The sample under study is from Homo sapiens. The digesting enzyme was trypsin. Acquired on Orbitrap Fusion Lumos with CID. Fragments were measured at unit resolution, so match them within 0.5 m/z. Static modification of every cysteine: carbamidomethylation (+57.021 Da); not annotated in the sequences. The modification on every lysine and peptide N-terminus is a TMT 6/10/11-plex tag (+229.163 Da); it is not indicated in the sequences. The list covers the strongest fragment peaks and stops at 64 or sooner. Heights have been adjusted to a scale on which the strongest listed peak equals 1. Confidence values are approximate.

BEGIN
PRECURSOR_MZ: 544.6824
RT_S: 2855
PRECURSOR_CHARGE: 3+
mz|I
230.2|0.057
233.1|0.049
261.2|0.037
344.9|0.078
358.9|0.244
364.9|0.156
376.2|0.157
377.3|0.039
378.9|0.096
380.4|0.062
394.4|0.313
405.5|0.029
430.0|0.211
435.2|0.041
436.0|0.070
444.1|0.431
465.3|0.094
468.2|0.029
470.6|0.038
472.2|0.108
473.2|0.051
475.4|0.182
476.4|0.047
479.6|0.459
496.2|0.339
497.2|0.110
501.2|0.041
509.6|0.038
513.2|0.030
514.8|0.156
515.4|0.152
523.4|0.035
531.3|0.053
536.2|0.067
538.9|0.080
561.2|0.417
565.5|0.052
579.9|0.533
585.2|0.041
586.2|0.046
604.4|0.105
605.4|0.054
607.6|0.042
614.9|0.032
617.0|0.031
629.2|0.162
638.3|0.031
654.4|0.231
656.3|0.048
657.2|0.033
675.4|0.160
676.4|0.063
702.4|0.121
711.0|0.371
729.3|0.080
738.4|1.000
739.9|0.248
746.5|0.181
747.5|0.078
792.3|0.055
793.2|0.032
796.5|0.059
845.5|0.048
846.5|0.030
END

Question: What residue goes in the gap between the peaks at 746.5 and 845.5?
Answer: Gap of 99.0 observed, consistent with residue mass 99.1 for valine (V).

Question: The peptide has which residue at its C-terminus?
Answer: It is lysine (K).

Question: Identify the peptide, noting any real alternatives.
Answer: KEAVAAEVK (near certain)

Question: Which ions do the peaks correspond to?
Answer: [(358.9, "b2++"), (364.9, "y5-H2O++"), (376.2, "y1+"), (377.3, "y1+ isotope"), (394.4, "b3++"), (444.1, "b4++"), (475.4, "y2+"), (476.4, "y2+ isotope"), (479.6, "b5++"), (523.4, "y8++"), (604.4, "y3+"), (605.4, "y3+ isotope"), (629.2, "b8++"), (675.4, "y4+"), (676.4, "y4+ isotope"), (746.5, "y5+"), (747.5, "y5+ isotope"), (845.5, "y6+"), (846.5, "y6+ isotope")]

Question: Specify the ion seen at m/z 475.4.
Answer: What appears at m/z 475.4 is y2+, namely the last 2 residues (VK), charge 1+.

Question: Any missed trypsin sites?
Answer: It contains 1, located after K1.

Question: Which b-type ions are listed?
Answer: b2, b3, b4, b5 and b8.